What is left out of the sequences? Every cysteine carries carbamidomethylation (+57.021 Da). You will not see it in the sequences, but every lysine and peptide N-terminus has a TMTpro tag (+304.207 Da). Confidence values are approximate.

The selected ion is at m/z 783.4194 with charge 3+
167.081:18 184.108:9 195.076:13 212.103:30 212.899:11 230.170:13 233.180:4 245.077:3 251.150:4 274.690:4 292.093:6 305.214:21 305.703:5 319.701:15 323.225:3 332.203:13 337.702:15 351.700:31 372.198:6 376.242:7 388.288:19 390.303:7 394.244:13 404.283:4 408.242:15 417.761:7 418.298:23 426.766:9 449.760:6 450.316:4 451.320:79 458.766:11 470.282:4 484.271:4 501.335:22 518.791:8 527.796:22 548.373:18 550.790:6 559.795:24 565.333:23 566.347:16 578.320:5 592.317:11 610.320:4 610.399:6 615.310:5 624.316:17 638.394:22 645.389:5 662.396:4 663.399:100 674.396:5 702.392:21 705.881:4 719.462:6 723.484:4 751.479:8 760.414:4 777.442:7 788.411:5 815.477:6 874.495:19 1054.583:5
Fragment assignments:
ion	m/z
y1	451.32
y2	566.35
y3	663.40
y3^2	332.20
y4	777.44
y5	874.50
b1	418.30
b2	565.33
b3	702.39
b3^2	351.70
b4	815.48
b4^2	408.24
b5^2	458.77
b7^2	559.80
b8^2	624.32
y3-H2O	645.39
y4-NH3	760.41
b2-CH4SO	501.34
b3-CH4SO	638.39
b4-CH4SO	751.48
b5-H2O^2	449.76
b7-CH4SO	1054.58
b7-H2O^2	550.79
b8-H2O^2	615.31
a1	390.30
a3	674.40
internal NP-CO	184.11
internal NP	212.10
internal DE	245.08
internal HL	251.15
cleaved tag	305.21
First choice: LM[Oxidation]HLTSDELNPNPDK [high, 99%]
PTMs: oxidation on M2; Error: +1.1 ppm; Share of listed intensity explained: 67%; Cleavages seen: 12 of 14; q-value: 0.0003; Species: Rattus norvegicus; Measured neutral mass: 2347.236 Da

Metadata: The biological source of the sample is Rattus norvegicus. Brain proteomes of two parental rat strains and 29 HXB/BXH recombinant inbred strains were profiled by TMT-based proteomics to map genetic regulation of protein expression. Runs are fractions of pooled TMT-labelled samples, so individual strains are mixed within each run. Sample details: material: whole brain. The proteins had been digested by trypsin. Data were collected with HCD fragmentation on Orbitrap Fusion.